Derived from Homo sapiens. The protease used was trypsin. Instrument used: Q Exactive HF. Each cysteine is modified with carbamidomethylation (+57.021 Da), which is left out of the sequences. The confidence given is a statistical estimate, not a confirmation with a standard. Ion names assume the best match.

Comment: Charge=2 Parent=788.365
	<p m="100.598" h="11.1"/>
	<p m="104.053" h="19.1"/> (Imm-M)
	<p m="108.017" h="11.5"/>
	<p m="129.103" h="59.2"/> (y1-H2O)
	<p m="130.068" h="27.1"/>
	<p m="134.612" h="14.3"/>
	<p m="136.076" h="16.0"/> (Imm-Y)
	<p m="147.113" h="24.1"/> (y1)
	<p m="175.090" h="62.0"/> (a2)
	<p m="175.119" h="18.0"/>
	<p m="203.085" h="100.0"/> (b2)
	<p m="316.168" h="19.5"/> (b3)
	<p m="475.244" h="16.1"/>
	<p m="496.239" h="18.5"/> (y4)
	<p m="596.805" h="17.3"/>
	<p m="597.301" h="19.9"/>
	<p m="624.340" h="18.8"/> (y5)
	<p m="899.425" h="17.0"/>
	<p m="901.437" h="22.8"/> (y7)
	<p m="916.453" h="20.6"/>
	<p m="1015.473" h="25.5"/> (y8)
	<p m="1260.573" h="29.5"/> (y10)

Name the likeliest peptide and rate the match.
MALNMNNYKGYEK
Conf.: 0.99

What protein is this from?
Isoform 2 of Nebulette (NEBL, O76041-2), residues 37 to 49.

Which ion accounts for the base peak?
The ion observed at m/z 203.085 is b2. It represents the first 2 residues (MA), charge 1+.

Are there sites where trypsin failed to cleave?
The peptide has 1, after K9.